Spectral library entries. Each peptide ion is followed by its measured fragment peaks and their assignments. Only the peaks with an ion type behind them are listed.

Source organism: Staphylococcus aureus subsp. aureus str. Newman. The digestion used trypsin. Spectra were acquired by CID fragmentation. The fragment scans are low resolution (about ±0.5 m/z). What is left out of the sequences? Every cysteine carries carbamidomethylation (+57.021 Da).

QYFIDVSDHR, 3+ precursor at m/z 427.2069
156.61 2 y2++
257.60 5 y4++
298.22 4 y5-H2O++
307.23 29 y5++
312.23 6 y2
364.68 20 y6++
374.79 3 b6-H2O++
409.30 100 y3-H2O
410.25 2 y3-H2O 13C
494.83 16 y8++
514.25 12 y4
515.30 2 y4 13C
649.36 19 b5-H2O
650.38 4 b5-H2O 13C
667.43 2 b5
Chance of being right: 0.99

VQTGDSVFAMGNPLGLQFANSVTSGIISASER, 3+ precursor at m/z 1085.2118
549.37 42 y5
662.48 63 y6
687.42 14 b7
816.46 11 b8-H2O
832.55 46 y8
901.62 13 y9-H2O
919.52 38 y9
1020.62 68 y10
1024.12 100 y20++
1036.64 62 b10
1059.30 49 b21-H2O++
1109.78 55 y22++
1119.66 18 y11
1168.21 13 b23++
1175.50 59 y23++
1207.66 82 b12
1208.69 15 b12 13C
1211.09 52 y24++
1284.27 25 y25++
1296.92 55 b26++
1320.89 22 y13
1353.52 99 b27++
1377.61 16 y27++
1391.71 14 y14
1397.15 38 b28++
1417.86 36 b14
1432.31 18 b29++
1474.82 13 b15
1538.77 19 y15
Chance of being right: 0.99